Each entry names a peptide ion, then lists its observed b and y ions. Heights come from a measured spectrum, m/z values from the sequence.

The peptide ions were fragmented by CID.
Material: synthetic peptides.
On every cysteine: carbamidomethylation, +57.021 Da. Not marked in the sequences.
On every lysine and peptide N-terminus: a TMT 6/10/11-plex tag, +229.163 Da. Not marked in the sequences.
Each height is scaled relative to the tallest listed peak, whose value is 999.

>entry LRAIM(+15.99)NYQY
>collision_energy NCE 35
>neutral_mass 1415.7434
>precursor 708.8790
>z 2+
# m/z,intensità,assegnazione
310.140,40,y2
342.242,10,b4++
343.254,20,b1
415.760,20,b5++
472.781,50,b6++
473.203,40,y3
499.355,50,b2
537.755,20,y8++
554.313,250,b7++
570.393,40,b3
618.342,999,b8++
683.477,110,b4
830.512,60,b5
944.555,60,b6
1074.504,30,y8
1107.618,180,b7
1235.677,20,b8
$$$$

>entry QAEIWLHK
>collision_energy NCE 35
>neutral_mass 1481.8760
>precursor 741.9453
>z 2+
# m/z,intensità,assegnazione
358.229,120,b1
376.276,999,y1
429.266,50,b2
513.335,240,y2
558.308,200,b3
563.335,30,y7++
626.419,120,y3
671.393,220,b4
812.498,260,y4
857.472,180,b5
925.582,120,y5
970.556,240,b6
1054.625,50,y6
1107.615,839,b7
1125.662,270,y7
$$$$

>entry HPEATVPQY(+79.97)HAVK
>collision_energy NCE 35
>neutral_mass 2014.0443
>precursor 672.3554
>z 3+
# m/z,intensità,assegnazione
332.684,10,b4++
342.224,30,y4++
367.229,150,b1
376.276,140,y1
383.208,20,b5++
464.282,60,b2
475.344,180,y2
481.269,10,b7++
527.768,30,y6++
545.298,30,b8++
546.381,140,y3
576.294,999,y7++
593.324,50,b3
625.828,100,y8++
664.362,60,b4
666.813,160,b9++
683.440,80,y4
711.871,20,y10++
735.342,80,b10++
765.409,60,b5
770.861,170,b11++
776.392,70,y11++
820.395,100,b12++
824.919,220,y12++
864.478,360,b6
926.470,20,y5
1089.589,10,b8
1151.581,80,y7
1332.619,10,b9
$$$$

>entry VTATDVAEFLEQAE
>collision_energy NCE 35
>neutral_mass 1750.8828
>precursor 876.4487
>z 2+
# m/z,intensità,assegnazione
329.239,231,b1
347.156,77,y3
476.199,154,y4
589.283,384,y5
602.371,231,b4
717.398,307,b5
736.351,307,y6
816.466,768,b6
865.394,154,y7
887.504,384,b7
936.431,231,y8
1016.546,999,b8
1035.499,77,y9
1163.615,692,b9
1276.699,615,b10
1405.741,384,b11
1423.659,77,y13
$$$$

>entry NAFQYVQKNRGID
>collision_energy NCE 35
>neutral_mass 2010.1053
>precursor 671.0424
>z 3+
# m/z,intensità,assegnazione
344.213,300,b1
415.250,400,b2
460.251,150,y4
466.280,250,y6++
530.309,300,y7++
562.319,599,b3
574.294,300,y5
579.843,500,y8++
661.375,699,y9++
690.377,999,b4
719.416,799,b8++
725.404,100,y10++
776.438,849,b9++
798.938,649,y11++
834.457,849,y12++
853.441,949,b5
854.488,450,b10++
882.999,400,b11++
931.552,200,y6
952.509,300,b6
1059.611,150,y7
1080.568,100,b7
1158.679,100,y8
1321.743,50,y9
$$$$

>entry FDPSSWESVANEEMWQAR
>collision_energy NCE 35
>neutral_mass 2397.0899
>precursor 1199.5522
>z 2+
# m/z,intensità,assegnazione
377.239,50,b1
492.266,869,b2
560.294,20,y4
589.318,10,b3
676.350,40,b4
691.334,120,y5
763.382,50,b5
820.377,110,y6
949.420,90,y7
953.923,20,y16++
1011.437,20,y17++
1063.463,120,y8
1078.504,190,b7
1134.500,280,y9
1165.536,90,b8
1233.568,70,y10
1264.605,90,b9
1320.600,250,y11
1335.642,70,b10
1449.643,150,y12
1578.727,60,b12
1635.722,80,y13
1707.770,60,b13
1722.754,40,y14
1809.786,20,y15
1838.810,30,b14
1906.839,999,y16
$$$$

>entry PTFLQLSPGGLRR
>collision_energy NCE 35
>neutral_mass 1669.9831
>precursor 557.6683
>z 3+
# m/z,intensità,assegnazione
175.119,156,y1
279.677,31,y5++
328.204,749,y6++
331.220,31,y2
371.720,343,y7++
428.271,219,b2
444.304,125,y3
492.291,125,y9++
501.326,187,y4
575.339,749,b3
622.367,94,y11++
655.400,874,y6
672.891,219,y12++
688.423,531,b4
742.432,312,y7
748.943,624,b12++
816.482,999,b5
855.516,94,y8
929.566,156,b6
1016.598,219,b7
1096.659,31,y10
$$$$

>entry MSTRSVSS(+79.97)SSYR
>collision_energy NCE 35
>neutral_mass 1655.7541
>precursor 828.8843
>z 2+
# m/z,intensità,assegnazione
338.182,410,y2
361.211,60,b1
425.214,90,y3
433.176,20,y7++
448.243,40,b2
476.692,50,y8++
512.246,70,y4
549.290,20,b3
554.743,10,y9++
573.265,20,b8++
605.267,30,y10++
616.781,20,b9++
648.783,30,y11++
660.297,20,b10++
679.245,80,y5
705.392,360,b4
741.828,130,b11++
766.277,999,y6
792.424,140,b5
865.345,50,y7
891.492,350,b6
952.377,190,y8
978.524,130,b7
1108.478,20,y9
1209.526,70,y10
1232.554,10,b9
1296.558,110,y11
1319.586,40,b10
1482.650,50,b11
$$$$

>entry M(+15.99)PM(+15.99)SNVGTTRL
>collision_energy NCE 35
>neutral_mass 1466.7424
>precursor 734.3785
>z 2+
# m/z,intensità,assegnazione
288.203,40,y2
377.206,400,b1
389.251,30,y3
474.258,20,b2
490.298,20,y4
497.753,30,y9++
546.279,90,y10++
547.320,90,y5
621.294,70,b3
646.388,999,y6
668.831,330,b10++
708.326,100,b4
760.431,70,y7
822.369,30,b5
847.463,50,y8
921.437,100,b6
978.459,60,b7
994.499,10,y9
1079.506,30,b8
1091.551,799,y10
$$$$

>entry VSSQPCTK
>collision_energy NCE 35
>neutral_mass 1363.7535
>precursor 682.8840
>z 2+
# m/z,intensità,assegnazione
329.239,180,b1
376.276,160,y1
416.271,120,b2
431.736,10,y5++
475.252,80,y6++
477.323,120,y2
503.303,140,b3
631.361,609,b4
637.354,210,y3
728.414,10,b5
734.407,999,y4
862.465,90,y5
888.445,60,b6
949.497,170,y6
989.492,60,b7
1036.529,559,y7
$$$$

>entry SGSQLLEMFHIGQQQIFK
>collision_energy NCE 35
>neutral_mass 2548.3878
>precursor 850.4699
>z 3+
# m/z,intensità,assegnazione
317.202,10,b1
376.276,170,y1
446.776,10,y5++
461.256,10,b3
523.344,210,y2
539.316,40,y7++
589.314,70,b4
595.858,20,y8++
636.428,160,y3
664.388,150,y9++
680.350,599,b10++
702.398,110,b5
736.892,370,b11++
737.922,370,y10++
764.487,170,y4
765.403,210,b12++
803.442,110,y11++
815.482,140,b6
829.432,999,b13++
867.964,40,y12++
892.545,120,y5
893.461,210,b14++
924.506,40,y13++
944.525,200,b7
957.491,190,b15++
981.048,30,y14++
1014.033,180,b16++
1020.604,60,y6
1045.077,20,y15++
1075.566,160,b8
1077.625,539,y7
1087.567,120,b17++
1088.593,90,y16++
1117.104,20,y17++
1190.709,160,y8
1222.634,240,b9
1327.768,60,y9
1359.693,40,b10
1472.777,20,b11
1474.837,10,y10
1529.798,10,b12
$$$$

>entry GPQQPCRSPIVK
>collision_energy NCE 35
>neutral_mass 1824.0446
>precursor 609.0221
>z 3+
# m/z,intensità,assegnazione
287.192,131,b1
343.244,79,y4++
376.276,473,y1
464.811,79,y6++
475.344,421,y2
512.303,184,b3
527.277,999,b7++
544.826,105,y7++
570.793,473,b8++
588.428,473,y3
593.352,631,y8++
619.319,26,b9++
640.362,710,b4
657.382,53,y9++
675.861,315,b10++
685.481,920,y4
725.395,342,b11++
737.414,26,b5
769.937,473,y11++
772.513,500,y5
897.445,79,b6
1185.698,26,y8
$$$$

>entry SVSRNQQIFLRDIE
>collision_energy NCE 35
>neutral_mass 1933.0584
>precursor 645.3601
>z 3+
# m/z,intensità,assegnazione
317.202,118,b1
330.206,118,b4++
387.227,118,b5++
416.271,176,b2
451.256,118,b6++
503.303,294,b3
515.286,881,b7++
517.287,118,y8++
532.273,529,y4
571.828,999,b8++
581.317,176,y9++
701.904,529,b10++
716.389,59,y11++
759.905,294,y12++
773.447,235,b5
792.425,587,y6
809.439,235,y13++
837.468,118,b12++
894.010,294,b13++
905.509,294,y7
1033.568,118,y8
1275.669,59,y10
$$$$

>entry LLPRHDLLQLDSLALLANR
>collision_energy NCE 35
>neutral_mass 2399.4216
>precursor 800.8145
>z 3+
# m/z,intensità,assegnazione
329.206,30,y6++
343.254,130,b1
355.250,50,b4++
360.199,40,y3
385.748,10,y7++
423.779,70,b5++
429.264,10,y8++
456.338,190,b2
473.283,150,y4
481.293,699,b6++
486.777,10,y9++
537.835,170,b7++
543.319,10,y10++
553.391,20,b3
586.367,180,y5
594.377,210,b8++
607.349,30,y11++
657.404,280,y6
658.406,629,b9++
663.891,40,y12++
709.492,60,b4
714.948,280,b10++
720.433,20,y13++
770.488,200,y7
772.462,999,b11++
777.946,180,y14++
815.978,160,b12++
846.551,60,b5
857.520,669,y8
872.520,240,b13++
908.038,589,b14++
924.526,10,y16++
961.578,50,b6
964.580,160,b15++
972.547,340,y9
1021.122,110,b16++
1029.595,230,y18++
1056.641,100,b17++
1074.662,20,b7
1085.631,250,y10
1113.662,230,b18++
1187.746,30,b8
1213.690,100,y11
1315.805,20,b9
1326.774,80,y12
1428.889,20,b10
1439.858,210,y13
1554.885,40,y14
1691.944,20,y15
$$$$